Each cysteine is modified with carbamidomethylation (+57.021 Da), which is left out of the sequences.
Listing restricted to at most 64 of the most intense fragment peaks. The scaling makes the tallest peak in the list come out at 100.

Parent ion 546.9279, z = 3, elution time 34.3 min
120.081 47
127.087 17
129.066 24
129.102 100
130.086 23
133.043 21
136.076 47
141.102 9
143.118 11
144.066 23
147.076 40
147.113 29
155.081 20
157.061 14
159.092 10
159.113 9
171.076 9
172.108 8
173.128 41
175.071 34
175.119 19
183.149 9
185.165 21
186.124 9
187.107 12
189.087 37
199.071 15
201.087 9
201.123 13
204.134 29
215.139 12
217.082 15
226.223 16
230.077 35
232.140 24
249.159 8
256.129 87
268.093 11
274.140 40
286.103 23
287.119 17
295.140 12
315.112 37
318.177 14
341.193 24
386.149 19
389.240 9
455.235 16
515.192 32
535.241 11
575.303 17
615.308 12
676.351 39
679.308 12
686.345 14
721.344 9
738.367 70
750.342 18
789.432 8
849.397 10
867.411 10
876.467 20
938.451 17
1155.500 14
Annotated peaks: y1 +K = 147.113, y2 +G = 204.134, y3 +H = 341.193, y4 +N = 455.235, y6 +PW = 738.367, y7 +E = 867.411, y8 +A = 938.451, y10 +GC = 1155.500, b2 +SS = 175.071, b3 +V = 274.140, y1-H2O = 129.102, y1-NH3 = 130.086, y2-H2O = 186.124, y2-NH3 = 187.107, y6-NH3 = 721.344, y7-H2O = 849.397, b2-H2O = 157.061, b3-H2O = 256.129, a2 = 147.076, int(PGC) = 315.112, int(PGCA) = 386.149, int(PGCAE) = 515.192, int(PWNH) = 535.241, imm C(cam) = 133.043, imm W = 159.092
Best match: SSVLPGCAEPWNHGK [firm]
Modifications: only the fixed ones
Molecular formula: C71H107N21O22S
Error: -0.1 ppm
Matched intensity: 50%
Bond coverage: 10 of 14
Protein's organism: Homo sapiens
Neutral mass: 1637.762 Da
Termini: one end was not made by the enzyme

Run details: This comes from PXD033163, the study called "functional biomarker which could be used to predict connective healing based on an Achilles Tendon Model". Taxon: Homo sapiens. Pulverized tendon solubilized in urea/NaCl/ProteaseMAX with bead disruption, reduced, alkylated, trypsin digested overnight, C18 cleanup; C18 EASY-spray nanoLC on Ultimate 3000 with Q Exactive HF, data-dependent HCD; label-free quantification. Experimental condition: material: Achilles tendon biopsy; clinical group: acute Achilles tendon rupture; method: C18 nanoLC, Q Exactive HF, data-dependent HCD. The protein sample was treated with trypsin for digestion. Note that fragmentation was by HCD.